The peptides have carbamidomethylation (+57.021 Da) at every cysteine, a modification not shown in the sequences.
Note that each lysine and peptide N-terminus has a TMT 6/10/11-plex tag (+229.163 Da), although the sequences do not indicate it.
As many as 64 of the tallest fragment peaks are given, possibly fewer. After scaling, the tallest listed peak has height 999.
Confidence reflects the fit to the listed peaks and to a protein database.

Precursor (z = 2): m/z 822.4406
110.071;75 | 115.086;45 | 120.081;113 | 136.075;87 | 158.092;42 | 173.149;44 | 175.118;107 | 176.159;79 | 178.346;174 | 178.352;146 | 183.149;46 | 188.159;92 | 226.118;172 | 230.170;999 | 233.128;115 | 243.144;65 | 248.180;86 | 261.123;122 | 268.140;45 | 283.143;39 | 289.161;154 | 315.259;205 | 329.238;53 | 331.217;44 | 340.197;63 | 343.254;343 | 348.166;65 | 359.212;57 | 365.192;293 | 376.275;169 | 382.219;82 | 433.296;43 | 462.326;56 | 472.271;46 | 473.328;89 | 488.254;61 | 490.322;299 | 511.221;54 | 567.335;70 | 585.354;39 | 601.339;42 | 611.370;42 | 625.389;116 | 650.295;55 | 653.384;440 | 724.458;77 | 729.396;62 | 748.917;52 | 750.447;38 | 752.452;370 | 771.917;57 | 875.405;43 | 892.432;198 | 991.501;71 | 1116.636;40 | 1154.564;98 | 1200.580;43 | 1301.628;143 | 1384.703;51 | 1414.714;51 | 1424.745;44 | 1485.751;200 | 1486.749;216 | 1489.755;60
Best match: LFYVPQRPYMT (0.99)
Modifications: only the fixed ones | Chemical formula: C76[13C]4H119N16[15N]O18S | Calculated mass: 1642.8744 Da | Backbone bonds with an ion: 5 of 10 | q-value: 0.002
Fragment matches:
511.22 → y4
892.43 → y7
991.50 → y8
1154.56 → y9
1301.63 → y10
343.25 → b1
490.32 → b2
653.38 → b3
752.45 → b4
567.34 → b7^2
650.30 → y5-NH3
875.41 → y7-NH3
1116.64 → b7-NH3
315.26 → a1
462.33 → a2
625.39 → a3
724.46 → a4
382.22 → internal PQR
120.08 → imm. F
136.08 → imm. Y
230.17 → tag ion

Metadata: Species in the dataset: Homo sapiens and Mus musculus. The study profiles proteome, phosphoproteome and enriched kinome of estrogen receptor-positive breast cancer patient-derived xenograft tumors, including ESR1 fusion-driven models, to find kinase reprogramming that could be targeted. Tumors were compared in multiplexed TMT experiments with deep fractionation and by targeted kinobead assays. Recorded for this sample: material: patient-derived xenograft tumor; clinical group: ER-positive breast cancer; fraction: 05. Proteins were proteolysed with trypsin. Instrument: LTQ Orbitrap (fragmentation by HCD).